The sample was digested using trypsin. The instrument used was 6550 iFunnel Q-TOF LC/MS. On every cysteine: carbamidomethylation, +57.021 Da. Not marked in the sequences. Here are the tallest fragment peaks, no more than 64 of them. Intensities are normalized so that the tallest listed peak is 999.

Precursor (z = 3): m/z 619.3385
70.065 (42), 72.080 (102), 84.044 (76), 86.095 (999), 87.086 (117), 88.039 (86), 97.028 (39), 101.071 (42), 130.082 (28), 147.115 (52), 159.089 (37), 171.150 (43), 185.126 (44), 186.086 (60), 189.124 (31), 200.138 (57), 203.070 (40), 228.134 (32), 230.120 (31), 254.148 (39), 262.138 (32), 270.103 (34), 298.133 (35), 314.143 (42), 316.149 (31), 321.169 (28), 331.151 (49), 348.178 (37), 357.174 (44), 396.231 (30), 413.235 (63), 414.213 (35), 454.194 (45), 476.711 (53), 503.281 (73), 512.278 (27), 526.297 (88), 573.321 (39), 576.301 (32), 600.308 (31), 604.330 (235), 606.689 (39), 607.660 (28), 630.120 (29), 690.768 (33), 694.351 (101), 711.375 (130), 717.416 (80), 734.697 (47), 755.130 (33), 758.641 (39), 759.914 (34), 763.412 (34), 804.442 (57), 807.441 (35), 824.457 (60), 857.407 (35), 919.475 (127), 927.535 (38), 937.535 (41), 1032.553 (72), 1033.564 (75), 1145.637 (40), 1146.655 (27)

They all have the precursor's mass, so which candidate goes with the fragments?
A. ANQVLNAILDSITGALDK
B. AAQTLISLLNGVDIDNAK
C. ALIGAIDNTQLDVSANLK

A
Matched b and y ions by option: 16 for A, 1 for B and 2 for C.

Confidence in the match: 99%
Assigned peaks: 147.115 (y1 +K), 262.138 (y2 +D), 503.281 (y5 +GAL), 604.330 (y6 +T), 717.416 (y7 +I), 804.442 (y8 +S), 919.475 (y9 +D), 1032.553 (y10 +L), 1145.637 (y11 +I), 573.321 (y11++), 186.086 (b2 +AN), 314.143 (b3 +Q), 526.297 (b5 +VL), 711.375 (b7 +NA), 824.457 (b8 +I), 937.535 (b9 +L), 694.351 (b7-NH3), 807.441 (b8-NH3), 185.126 (internal AI), 200.138 (internal QV-CO), 228.134 (internal QV), 316.149 (internal LDS), 357.174 (internal GALD), 413.235 (internal AILD), 72.080 (imm. V), 84.044 (imm. Q-NH3), 86.095 (imm. L/I), 88.039 (imm. D), 101.071 (imm. Q), 1033.564 (y10 isotope)